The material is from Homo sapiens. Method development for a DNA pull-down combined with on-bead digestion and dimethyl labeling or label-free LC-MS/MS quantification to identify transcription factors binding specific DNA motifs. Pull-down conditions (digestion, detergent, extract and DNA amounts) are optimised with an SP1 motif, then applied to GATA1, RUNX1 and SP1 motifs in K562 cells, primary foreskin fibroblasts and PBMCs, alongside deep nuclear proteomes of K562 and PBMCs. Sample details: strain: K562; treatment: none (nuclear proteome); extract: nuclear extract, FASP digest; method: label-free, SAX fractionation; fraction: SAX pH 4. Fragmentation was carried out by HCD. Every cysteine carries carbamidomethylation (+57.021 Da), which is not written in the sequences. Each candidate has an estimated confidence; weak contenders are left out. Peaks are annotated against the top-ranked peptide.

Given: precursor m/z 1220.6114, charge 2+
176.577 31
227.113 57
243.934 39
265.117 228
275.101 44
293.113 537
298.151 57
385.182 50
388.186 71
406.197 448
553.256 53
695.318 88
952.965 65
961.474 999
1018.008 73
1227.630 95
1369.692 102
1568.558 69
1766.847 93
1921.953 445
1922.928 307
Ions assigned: 961.474 -> y17++, 293.113 -> b2, 406.197 -> b3, 1921.953 -> y17, 265.117 -> a2, 1369.692 -> y12, 695.318 -> y6, 1018.008 -> y18++, 388.186 -> b3-H2O, 952.965 -> y17-NH3++, 298.151 -> y3, 227.113 -> y2, 385.182 -> y4, 275.101 -> b2-H2O
Leading candidate: EYLLPPETQPLHEVVYFSAAH - 90%
Modifications: none | Elemental formula: C115H166N26O33 | Matched intensity: 83% | Bonds covered: 8 of 20 | Source protein: Origin recognition complex subunit 3 (ORC3, Q9UBD5) | Residues the ladder does not order: E1-Y2, P5-Q9, P10-V15, Y16-F17, A20-H21